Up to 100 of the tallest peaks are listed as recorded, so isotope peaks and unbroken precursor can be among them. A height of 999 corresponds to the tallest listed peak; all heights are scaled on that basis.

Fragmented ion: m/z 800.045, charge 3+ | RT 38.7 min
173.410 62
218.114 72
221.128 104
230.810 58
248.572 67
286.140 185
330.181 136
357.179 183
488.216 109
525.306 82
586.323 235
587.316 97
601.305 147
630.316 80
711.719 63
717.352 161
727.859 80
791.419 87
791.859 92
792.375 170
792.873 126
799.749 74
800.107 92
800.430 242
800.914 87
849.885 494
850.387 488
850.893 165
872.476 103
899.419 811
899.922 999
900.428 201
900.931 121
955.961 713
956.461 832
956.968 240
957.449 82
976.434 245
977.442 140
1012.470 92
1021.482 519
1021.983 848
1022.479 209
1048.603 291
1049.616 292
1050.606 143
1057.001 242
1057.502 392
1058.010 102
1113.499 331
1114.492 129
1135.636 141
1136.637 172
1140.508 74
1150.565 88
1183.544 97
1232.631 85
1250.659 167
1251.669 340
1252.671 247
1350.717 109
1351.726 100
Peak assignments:
  630.316 y6
  717.352 y7
  976.434 y10
  1113.499 y11
  727.859 y14++
  792.375 y15++
  849.885 y16++
  899.419 y17++
  955.961 y18++
  1021.482 y19++
  1057.001 y20++
  286.140 b3
  357.179 b4
  488.216 b5
  601.305 b6
  1012.470 b20++
  792.873 y15++ iso1
  850.387 y16++ iso1
  850.893 y16++ iso2
  899.922 y17++ iso1
  900.428 y17++ iso2
  900.931 y17++ iso3
  956.461 y18++ iso1
  956.968 y18++ iso2
  977.442 y10 iso1
  1021.983 y19++ iso1
  1022.479 y19++ iso2
  1057.502 y20++ iso1
  1058.010 y20++ iso2
Candidates, best first:
1. GDLAMLVDEN[+0.9840]LIHGSDSPASAER, 0.95
Modifications: deamidation on N10
Calculated monoisotopic mass: 2397.1118 Da
Intensity explained: 69%
Backbone bonds with an ion: 12 of 22
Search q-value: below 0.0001
Source protein: Nucleoside diphosphate kinase (ndk, A0A0D8FYY3)
Location: 104-126
Protein's organism: Ferrimicrobium acidiphilum
Measured neutral mass: 2397.113 Da
Order taken from the database: G1-L3, N10-I12, G14-D16, P18-S20, A21-R23

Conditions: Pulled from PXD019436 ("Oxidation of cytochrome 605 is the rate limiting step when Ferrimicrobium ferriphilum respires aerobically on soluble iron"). The material is from Ferrimicrobium acidiphilum DSM 19497. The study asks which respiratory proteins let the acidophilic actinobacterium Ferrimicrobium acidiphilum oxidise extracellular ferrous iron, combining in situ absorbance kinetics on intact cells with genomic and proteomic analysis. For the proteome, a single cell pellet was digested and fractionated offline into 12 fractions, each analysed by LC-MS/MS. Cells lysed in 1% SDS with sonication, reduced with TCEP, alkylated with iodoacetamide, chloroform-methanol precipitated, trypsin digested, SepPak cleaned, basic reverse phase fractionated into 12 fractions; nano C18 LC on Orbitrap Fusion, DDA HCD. Sample details: strain: DSM 19497; material: cells. The digestion used trypsin. Mass spectrometer Orbitrap Fusion, fragmentation HCD.